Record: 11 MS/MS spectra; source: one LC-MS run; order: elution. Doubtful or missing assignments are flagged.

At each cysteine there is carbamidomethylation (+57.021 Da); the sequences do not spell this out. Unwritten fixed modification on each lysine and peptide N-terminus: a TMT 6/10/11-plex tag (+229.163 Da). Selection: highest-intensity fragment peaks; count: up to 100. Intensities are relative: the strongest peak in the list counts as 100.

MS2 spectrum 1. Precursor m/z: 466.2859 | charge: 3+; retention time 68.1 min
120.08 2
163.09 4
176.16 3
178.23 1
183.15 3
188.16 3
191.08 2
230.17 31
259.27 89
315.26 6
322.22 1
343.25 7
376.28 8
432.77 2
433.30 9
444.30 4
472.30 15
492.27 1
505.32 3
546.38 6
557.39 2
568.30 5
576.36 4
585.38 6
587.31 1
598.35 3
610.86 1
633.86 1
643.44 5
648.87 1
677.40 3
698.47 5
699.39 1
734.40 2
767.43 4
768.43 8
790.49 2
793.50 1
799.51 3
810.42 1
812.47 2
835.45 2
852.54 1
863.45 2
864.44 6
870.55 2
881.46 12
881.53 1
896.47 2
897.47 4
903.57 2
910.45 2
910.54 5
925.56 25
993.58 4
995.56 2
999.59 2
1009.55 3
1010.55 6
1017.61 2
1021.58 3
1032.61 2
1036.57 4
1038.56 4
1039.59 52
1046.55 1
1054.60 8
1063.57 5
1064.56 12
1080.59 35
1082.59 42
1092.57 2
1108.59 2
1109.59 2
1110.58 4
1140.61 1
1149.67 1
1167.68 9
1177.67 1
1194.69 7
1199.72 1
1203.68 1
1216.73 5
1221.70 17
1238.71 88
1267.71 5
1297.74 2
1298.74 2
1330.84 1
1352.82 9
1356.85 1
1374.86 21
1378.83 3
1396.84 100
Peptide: LEILTAEK with a sodium ion in place of a proton (+21.982 Da); the site is not settled [0.40] or anything else [0.60]
Neutral mass: 1395.836 Da
Explained peaks:
prec+: 1396.84
whole tag: 230.17
y6+: 925.56
b2+: 472.30
y1+: 376.28
y7+: 1054.60
b1+: 343.25
b3+: 585.38
a1+: 315.26
b4+: 698.47
a2+: 444.30
a7+: 993.58
b7+: 1021.58
b5+: 799.51
y5+: 812.47
a3+: 557.39
b6+: 870.55
y4+: 699.39
b6-H2O+: 852.54

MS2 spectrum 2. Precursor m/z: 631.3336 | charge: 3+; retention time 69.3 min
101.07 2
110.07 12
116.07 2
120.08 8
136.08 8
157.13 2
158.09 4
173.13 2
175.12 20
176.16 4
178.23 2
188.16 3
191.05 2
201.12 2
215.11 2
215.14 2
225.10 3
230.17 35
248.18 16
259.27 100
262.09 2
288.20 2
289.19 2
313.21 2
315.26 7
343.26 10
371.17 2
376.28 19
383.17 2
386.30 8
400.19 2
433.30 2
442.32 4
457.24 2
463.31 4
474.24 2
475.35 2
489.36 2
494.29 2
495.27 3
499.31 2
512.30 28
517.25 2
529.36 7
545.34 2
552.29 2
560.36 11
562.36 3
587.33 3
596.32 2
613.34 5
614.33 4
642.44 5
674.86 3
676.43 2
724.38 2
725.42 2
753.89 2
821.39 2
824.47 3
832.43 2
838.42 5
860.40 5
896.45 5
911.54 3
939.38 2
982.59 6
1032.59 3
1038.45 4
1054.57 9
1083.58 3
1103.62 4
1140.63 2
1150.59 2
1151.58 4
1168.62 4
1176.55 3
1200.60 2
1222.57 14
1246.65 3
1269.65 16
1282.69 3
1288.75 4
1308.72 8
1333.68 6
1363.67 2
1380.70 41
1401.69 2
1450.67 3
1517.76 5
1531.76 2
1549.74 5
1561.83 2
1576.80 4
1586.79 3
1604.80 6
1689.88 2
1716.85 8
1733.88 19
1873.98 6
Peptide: LVSLFQDNPDHSIR plus a sodium ion in place of a proton (+21.982 Da), site not determined [0.90]
Neutral mass: 1890.979 Da
Explained peaks:
b10+: 1380.70
whole tag: 230.17
y4+: 512.30
y1+: 175.12
immonium H: 110.07
b1+: 343.26
b7+: 1054.57
immonium F: 120.08
b3+: 529.36
a1+: 315.26
b12+: 1604.80
b4+: 642.44
b11+: 1517.76
y7+: 838.42
y13+: 1549.74
a12+: 1576.80
b2+: 442.32
y1-NH3+: 158.09
b8+: 1168.62
b12-H2O+: 1586.79
y12+: 1450.67
y4-NH3+: 495.27
y2+: 288.20
b10-NH3+: 1363.67
immonium Q: 101.07
a8+: 1140.63
y13+++: 517.25
y6+: 724.38
y4-H2O+: 494.29
y7-NH3+: 821.39

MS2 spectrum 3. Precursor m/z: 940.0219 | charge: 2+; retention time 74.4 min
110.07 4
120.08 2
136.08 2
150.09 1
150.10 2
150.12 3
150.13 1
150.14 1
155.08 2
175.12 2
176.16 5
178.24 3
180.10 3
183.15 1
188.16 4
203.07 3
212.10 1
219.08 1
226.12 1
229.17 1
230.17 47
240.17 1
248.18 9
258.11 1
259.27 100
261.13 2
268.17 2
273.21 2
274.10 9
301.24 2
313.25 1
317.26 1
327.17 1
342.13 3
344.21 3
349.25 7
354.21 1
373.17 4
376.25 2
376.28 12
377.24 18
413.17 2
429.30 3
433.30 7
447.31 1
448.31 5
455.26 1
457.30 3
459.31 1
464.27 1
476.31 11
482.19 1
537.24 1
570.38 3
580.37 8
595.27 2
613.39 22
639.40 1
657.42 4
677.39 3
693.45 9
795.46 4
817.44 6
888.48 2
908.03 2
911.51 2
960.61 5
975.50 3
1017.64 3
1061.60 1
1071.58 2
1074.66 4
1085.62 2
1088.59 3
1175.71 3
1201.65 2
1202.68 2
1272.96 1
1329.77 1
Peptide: FVPEDASLIPGM[Oxidation]K with an M+1 precursor [0.85] or FVPEDASLIP[Oxidation]GMK with an M+1 precursor [0.10]
Same sequence; the site is what is uncertain.
Bond coverage: 8 of 12 | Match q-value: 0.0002 | Neutral mass: 1878.029 Da (M+1 peak)
Explained peaks (first sequence):
whole tag: 230.17
y4-CH4SO+: 613.39
b1+: 377.24
y1+: 376.28
b2+: 476.31
a1+: 349.25
b5+: 817.44
a2+: 448.31
b7+: 975.50
b8+: 1088.59
y4+: 677.39
immonium F: 120.08
b6+: 888.48
y2-CH4SO+: 459.31

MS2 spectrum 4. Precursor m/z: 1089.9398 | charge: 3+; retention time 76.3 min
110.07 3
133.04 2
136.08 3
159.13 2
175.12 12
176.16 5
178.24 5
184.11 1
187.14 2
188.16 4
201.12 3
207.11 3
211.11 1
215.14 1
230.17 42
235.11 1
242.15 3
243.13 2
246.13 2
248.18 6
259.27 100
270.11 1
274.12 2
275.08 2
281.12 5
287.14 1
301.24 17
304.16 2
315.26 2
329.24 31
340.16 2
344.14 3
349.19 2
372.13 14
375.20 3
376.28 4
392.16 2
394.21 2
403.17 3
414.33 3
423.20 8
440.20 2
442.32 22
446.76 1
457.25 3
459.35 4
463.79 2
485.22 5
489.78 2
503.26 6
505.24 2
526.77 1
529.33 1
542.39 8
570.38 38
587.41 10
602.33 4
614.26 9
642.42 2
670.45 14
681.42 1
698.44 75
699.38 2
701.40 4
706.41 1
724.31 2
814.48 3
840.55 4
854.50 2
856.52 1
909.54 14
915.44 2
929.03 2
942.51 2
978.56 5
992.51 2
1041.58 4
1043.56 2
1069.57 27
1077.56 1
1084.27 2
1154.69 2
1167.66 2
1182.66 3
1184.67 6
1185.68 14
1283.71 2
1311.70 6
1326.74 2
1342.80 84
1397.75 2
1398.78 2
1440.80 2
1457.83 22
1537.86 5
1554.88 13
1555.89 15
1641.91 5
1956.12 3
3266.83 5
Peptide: VLQQPNCLEVTISPN[Deamidated]GNKIVVQAER with an M+2 precursor [0.90]
Bond coverage: 19 of 24 | Neutral mass: 3266.798 Da (M+2 peak)
Explained peaks:
y10+: 1342.80
b4+: 698.44
whole tag: 230.17
b3+: 570.38
b1+: 329.24
b7+: 1069.57
y11+: 1457.83
b2+: 442.32
a1+: 301.24
y12+ M+1: 1555.89
b6+: 909.54
a4+: 670.45
internal PNC: 372.13
y12+: 1554.88
y1+: 175.12
internal PNCLE: 614.26
a3+: 542.39
y4+: 503.26
b9+: 1311.70
y12-NH3+: 1537.86
internal PNCL: 485.22
y13+: 1641.91
y5+: 602.33
y6+: 701.40
a7+: 1041.58
b8+: 1182.66
internal LQ: 242.15
internal CLE: 403.17
y3+: 375.20
y7+: 814.48
a2+: 414.33
internal VT: 201.12
internal CL: 274.12
internal GNKI: 642.42
internal CL-CO: 246.13
y2+: 304.16
internal TI-CO: 187.14
internal LE: 243.13
internal NC: 275.08
immonium C(cam): 133.04
y11-NH3+: 1440.80
internal QPN: 340.16
internal TI: 215.14
internal PN[Deamidated]G: 270.11
internal GNK: 529.33
b4-NH3+: 681.42
y2-NH3+: 287.14

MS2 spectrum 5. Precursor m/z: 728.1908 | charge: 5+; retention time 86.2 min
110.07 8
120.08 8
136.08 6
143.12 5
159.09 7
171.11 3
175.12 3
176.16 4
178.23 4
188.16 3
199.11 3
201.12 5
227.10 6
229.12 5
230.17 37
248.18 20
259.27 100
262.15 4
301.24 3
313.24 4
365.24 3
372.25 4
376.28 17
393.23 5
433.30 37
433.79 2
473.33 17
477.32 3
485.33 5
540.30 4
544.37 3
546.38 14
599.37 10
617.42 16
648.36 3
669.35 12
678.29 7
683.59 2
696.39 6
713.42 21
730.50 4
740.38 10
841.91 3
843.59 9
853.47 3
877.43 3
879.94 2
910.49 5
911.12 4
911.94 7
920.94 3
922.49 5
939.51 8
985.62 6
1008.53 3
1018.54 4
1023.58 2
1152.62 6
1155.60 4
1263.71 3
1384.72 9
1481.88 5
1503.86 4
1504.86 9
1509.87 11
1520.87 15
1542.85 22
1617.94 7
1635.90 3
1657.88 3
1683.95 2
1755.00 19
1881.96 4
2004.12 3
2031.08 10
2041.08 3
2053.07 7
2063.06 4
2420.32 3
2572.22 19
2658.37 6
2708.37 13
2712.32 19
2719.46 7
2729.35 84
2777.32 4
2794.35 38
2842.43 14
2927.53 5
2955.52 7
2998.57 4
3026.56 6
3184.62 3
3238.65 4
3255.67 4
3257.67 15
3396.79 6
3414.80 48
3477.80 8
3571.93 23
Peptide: YFEALGLEKPM[Oxidation]PEDGYRGEDIIAIGK with a sodium ion in place of a proton (+21.982 Da) (unlocalised) [0.85] or anything else [0.15]
Neutral mass: 3635.918 Da
Explained peaks:
b20+: 2794.35
whole tag: 230.17
y2+: 433.30
y12+: 1542.85
y1+: 376.28
y4+: 617.42
y3+: 546.38
b3+: 669.35
b9+: 1509.87
b4+: 740.38
b14-CH4SO+: 2031.08
y6+: 843.59
immonium F: 120.08
immonium Y: 136.08
b8+: 1152.62
b6+: 910.49
a9+: 1481.88
b1+: 393.23
b20-NH3+: 2777.32
b2+: 540.30
y5+: 730.50
y13+: 1657.88
a1+: 365.24
b5+: 853.47
b7+: 1023.58

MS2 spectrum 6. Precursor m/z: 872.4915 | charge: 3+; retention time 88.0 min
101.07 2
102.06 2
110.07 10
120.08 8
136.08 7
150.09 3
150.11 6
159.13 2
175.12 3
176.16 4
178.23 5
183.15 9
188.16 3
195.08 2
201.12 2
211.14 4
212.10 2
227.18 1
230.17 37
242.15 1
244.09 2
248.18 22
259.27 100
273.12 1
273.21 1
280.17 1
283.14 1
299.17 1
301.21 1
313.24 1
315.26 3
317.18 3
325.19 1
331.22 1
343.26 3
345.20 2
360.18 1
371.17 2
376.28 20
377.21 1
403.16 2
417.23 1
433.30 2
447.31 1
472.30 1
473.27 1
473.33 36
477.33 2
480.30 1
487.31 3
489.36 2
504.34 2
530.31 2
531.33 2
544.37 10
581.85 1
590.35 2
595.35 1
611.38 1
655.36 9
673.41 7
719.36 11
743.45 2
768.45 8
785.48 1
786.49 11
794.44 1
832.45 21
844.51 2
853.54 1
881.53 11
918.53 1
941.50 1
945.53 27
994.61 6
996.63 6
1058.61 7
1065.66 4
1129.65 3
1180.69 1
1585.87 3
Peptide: M[Oxidation]LGGDLLLANSSSNPILEAPK with an M+1 precursor [0.95]
Bond coverage: 12 of 20 | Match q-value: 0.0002 | Neutral mass: 2614.453 Da (M+1 peak)
Explained peaks:
whole tag: 230.17
y2+: 473.33
b7+: 945.53
b6+: 832.45
y1+: 376.28
b5+: 719.36
y5+: 786.49
b7-CH4SO+: 881.53
y3+: 544.37
b5-CH4SO+: 655.36
b6-CH4SO+: 768.45
b8+: 1058.61
y4+: 673.41
y7+: 996.63
b8-CH4SO+: 994.61
b9-CH4SO+: 1065.66
b9+: 1129.65
y9-H2O++: 590.35
immonium E: 102.06
y9-NH3+: 1180.69
internal LAN: 299.17
internal ANS: 273.12
internal NPI: 325.19
b1+: 377.21

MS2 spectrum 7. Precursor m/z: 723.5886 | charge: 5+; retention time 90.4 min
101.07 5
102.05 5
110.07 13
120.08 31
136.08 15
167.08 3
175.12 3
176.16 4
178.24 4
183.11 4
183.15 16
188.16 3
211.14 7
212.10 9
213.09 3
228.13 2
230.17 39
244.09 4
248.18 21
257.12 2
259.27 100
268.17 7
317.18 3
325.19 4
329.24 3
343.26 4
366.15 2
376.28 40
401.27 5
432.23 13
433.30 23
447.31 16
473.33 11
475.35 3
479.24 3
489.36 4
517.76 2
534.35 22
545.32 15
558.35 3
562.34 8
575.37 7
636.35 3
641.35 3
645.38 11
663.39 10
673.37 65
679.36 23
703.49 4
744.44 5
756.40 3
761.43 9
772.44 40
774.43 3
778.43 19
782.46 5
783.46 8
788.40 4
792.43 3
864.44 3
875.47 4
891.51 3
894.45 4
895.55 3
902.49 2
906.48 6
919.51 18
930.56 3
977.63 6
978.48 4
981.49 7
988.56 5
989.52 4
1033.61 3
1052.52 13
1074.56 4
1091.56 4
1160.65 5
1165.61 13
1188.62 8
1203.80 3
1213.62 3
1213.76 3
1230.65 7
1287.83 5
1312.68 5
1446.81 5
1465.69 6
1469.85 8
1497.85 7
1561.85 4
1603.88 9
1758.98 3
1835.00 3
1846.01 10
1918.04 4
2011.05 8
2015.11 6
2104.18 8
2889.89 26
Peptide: SDLQVFPIGLGTNAVGGHNLYPNLNEETGK with an M+1 precursor [0.80] or anything else [0.20]
Neutral mass: 3612.907 Da (M+1 peak)
Explained peaks:
b4+: 673.37
y1+: 376.28
b5+: 772.44
whole tag: 230.17
immonium F: 120.08
y2+: 433.30
y3+: 534.35
b6+: 919.51
b3+: 545.32
immonium Y: 136.08
b2+: 432.23
immonium H: 110.07
y4-H2O+: 645.38
y4+: 663.39
internal PIG: 268.17
y9+: 1230.65
y6+: 906.48
a5+: 744.44
immonium E: 102.05
immonium Q: 101.07
internal PNL: 325.19
a6+: 891.51
y5+: 792.43
y9-NH3+: 1213.62
internal GLG: 228.13
internal GGHN: 366.15
b6-NH3+: 902.49

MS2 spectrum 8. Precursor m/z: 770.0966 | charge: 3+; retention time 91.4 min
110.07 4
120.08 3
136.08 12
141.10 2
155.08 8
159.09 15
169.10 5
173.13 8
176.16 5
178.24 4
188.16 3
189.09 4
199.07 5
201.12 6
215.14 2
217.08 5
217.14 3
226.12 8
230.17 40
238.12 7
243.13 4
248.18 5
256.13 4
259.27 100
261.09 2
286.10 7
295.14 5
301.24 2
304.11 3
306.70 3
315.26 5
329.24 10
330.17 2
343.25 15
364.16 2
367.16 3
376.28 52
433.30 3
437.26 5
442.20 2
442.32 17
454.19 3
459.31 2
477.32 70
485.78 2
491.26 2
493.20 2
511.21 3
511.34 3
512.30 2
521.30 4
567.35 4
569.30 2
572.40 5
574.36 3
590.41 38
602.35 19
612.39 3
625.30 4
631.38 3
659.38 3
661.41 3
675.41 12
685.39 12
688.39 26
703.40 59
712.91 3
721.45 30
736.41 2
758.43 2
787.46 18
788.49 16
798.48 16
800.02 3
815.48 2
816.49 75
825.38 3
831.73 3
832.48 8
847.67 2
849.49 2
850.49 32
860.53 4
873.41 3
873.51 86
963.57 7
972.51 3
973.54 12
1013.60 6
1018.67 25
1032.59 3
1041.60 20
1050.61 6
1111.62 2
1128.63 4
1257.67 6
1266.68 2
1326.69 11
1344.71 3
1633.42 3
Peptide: IVCTIGPASESIEMLTK with an M+1 precursor [0.99]
Bond coverage: 15 of 16 | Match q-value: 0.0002 | Neutral mass: 2307.268 Da (M+1 peak)
Explained peaks:
b6+: 873.51
b5+: 816.49
y2+: 477.32
b4+: 703.40
y1+: 376.28
whole tag: 230.17
y3+: 590.41
y5+: 850.49
y4+: 721.45
b8+: 1041.60
b3+: 602.35
b2+: 442.32
a5+: 788.49
b5-H2O+: 798.48
b1+: 343.25
a4+: 675.41
b4-H2O+: 685.39
b11-H2O+: 1326.69
internal GPA: 226.12
y5-H2O+: 832.48
internal GP: 155.08
internal SI-CO: 173.13
y6+: 963.57
internal PAS-H2O: 238.12
internal SES-H2O: 286.10
b10+: 1257.67
a8+: 1013.60
y7+: 1050.61
internal SI: 201.12
internal SE: 217.08
a1+: 315.26
internal SE-H2O: 199.07
internal PA: 169.10
y3-H2O+: 572.40
b9+: 1128.63
internal PAS: 256.13
internal IE: 243.13
internal SE-CO: 189.09
internal SES: 304.11
b11+: 1344.71
a3+: 574.36
y7-H2O+: 1032.59
y9+: 1266.68
internal EM: 261.09
internal ESI: 330.17
internal PA-CO: 141.10
internal TI: 215.14
y2-H2O+: 459.31

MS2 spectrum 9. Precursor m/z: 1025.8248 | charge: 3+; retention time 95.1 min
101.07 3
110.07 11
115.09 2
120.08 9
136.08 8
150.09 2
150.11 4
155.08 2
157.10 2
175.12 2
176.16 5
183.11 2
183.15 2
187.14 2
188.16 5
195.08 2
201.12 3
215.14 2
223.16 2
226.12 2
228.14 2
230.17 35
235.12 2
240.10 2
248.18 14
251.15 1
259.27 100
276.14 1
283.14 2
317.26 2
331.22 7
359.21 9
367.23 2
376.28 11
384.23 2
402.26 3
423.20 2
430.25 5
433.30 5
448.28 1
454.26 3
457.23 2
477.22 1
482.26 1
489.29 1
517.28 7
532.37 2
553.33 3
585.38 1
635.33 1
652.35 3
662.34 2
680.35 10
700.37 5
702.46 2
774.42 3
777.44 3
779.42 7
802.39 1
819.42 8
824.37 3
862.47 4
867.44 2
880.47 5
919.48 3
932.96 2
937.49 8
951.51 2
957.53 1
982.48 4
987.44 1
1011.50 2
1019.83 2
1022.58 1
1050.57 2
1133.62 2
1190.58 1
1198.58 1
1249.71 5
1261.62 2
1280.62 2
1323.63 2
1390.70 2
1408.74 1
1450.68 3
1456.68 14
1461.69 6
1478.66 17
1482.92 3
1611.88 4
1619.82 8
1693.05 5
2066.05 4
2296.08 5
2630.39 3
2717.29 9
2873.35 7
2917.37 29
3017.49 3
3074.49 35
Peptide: EASYVTGITLFADGGMTQYPSFQAGRG and a sodium ion in place of a proton (+21.982 Da), position not fixed by the fragments [0.40] or anything else [0.60]
Neutral mass: 3074.453 Da
Explained peaks:
whole tag: 230.17
y14+: 1456.68
b4+: 680.35
b1+: 359.21
immonium F: 120.08
y26+: 2717.29
y8+: 819.42
immonium Y: 136.08
b13+: 1619.82
b7+: 937.49
b3+: 517.28
b5+: 779.42
a1+: 331.22
b2+: 430.25
b6+: 880.47
y9+: 982.48
b7-H2O+: 919.48
a4+: 652.35
immonium Q: 101.07
a2+: 402.26
y25++: 1323.63
b8+: 1050.57
b9-H2O+: 1133.62
b4-H2O+: 662.34
prec-H2O+++: 1019.83
y6+: 635.33
y8-NH3+: 802.39
a3+: 489.29
y23++: 1198.58
a8+: 1022.58

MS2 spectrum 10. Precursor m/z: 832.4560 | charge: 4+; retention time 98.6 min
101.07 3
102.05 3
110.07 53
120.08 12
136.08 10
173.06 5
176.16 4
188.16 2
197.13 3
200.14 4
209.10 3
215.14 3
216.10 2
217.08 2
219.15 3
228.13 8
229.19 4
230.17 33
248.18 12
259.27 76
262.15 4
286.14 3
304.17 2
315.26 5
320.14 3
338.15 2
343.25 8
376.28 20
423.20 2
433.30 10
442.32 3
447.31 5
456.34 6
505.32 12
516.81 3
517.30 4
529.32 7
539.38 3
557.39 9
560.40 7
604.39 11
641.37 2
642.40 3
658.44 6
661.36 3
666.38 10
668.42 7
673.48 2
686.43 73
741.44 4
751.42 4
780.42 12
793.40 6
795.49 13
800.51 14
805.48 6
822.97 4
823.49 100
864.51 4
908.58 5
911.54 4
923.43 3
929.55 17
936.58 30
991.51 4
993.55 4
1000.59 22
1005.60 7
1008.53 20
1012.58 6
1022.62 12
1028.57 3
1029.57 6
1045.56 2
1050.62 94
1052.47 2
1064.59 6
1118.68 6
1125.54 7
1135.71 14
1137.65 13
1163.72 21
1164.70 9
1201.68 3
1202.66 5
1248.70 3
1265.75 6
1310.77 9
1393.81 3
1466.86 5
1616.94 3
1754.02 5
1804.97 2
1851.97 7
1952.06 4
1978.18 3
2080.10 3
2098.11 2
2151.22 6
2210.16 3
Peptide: ILTEHLNIFVGLTDEAQHAEIM[Oxidation]VEK with an M+2 precursor [0.98]
Bond coverage: 16 of 24 | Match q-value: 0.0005 | Neutral mass: 3325.795 Da (M+2 peak)
Explained peaks:
b5+: 823.49
b7+: 1050.62
b4+: 686.43
immonium H: 110.07
whole tag: 230.17
b6+: 936.58
y7-CH4SO+: 1000.59
y1+: 376.28
y6-CH4SO+: 929.55
y5-CH4SO+: 800.51
a5+: 795.49
y8-CH4SO+: 1137.65
y2+: 505.32
immonium F: 120.08
a7+: 1022.62
y3+: 604.39
b9+: 1310.77
b3+: 557.39
internal LN: 228.13
b1+: 343.25
y15-CH4SO+: 1851.97
b4-H2O+: 668.42
b5-H2O+: 805.48
b2+: 456.34
a4+: 658.44
y7+: 1064.59
a6+: 908.58
b11+: 1466.86
a1+: 315.26
y5+: 864.51
internal LN-CO: 200.14
y6+: 993.55
y4+: 751.42
b7-H2O++ M+1: 517.30
internal LT-H2O: 197.13
immonium E: 102.05
internal HA: 209.10
b3-H2O+: 539.38
b7-H2O++: 516.81
immonium Q: 101.07
internal LT: 215.14
internal HAE-H2O: 320.14
y17-CH4SO+: 2098.11
internal FVG: 304.17
internal HAE: 338.15
internal TD: 217.08

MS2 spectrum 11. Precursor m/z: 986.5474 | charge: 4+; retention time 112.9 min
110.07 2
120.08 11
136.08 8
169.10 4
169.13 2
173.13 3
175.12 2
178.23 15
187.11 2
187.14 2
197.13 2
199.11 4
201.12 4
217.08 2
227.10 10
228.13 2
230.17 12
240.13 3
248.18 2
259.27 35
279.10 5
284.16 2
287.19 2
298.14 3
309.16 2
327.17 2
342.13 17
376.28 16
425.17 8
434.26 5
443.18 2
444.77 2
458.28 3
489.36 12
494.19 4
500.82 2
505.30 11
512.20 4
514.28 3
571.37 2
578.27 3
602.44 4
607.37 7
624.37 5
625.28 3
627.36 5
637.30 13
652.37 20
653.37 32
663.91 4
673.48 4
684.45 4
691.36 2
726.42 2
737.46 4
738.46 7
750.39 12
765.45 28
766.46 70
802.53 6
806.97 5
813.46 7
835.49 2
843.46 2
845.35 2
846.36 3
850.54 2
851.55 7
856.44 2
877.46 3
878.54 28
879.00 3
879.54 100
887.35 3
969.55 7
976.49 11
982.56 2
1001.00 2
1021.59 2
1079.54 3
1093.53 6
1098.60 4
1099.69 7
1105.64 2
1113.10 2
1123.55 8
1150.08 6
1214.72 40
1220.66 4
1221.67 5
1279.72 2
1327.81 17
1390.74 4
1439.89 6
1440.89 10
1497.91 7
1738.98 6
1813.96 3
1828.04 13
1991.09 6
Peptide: KGGGEIVN[Deamidated]LLGNGSAYYAPAASLTEM[Oxidation]VEAILK with an M+2 precursor [0.80] or KGGGEIVNLLGN[Deamidated]GSAYYAPAASLTEM[Oxidation]VEAILK with an M+2 precursor [0.05]
Neutral mass: 3942.160 Da (M+2 peak)
Explained peaks (first sequence):
b8+: 1214.72
b9+: 1327.81
y1+: 376.28
whole tag: 230.17
y2+: 489.36
b10+: 1440.89
immonium Y: 136.08
b7+: 1099.69
b11+: 1497.91
b14-NH3+: 1738.98
y5+: 802.53
y3+: 602.44
y4+: 673.48
b3-NH3+: 684.45
b6++: 500.82

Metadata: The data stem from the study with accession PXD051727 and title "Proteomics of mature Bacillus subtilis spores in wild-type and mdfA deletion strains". The biological source of the sample is Bacillus subtilis PY79. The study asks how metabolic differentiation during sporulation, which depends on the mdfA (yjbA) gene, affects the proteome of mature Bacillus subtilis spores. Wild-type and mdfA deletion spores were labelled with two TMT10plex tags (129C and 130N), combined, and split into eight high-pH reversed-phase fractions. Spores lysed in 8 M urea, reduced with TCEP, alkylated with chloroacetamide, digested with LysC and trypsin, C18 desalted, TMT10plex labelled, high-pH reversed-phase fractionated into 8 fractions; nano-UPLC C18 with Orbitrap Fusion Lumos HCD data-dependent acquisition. The protease used was trypsin.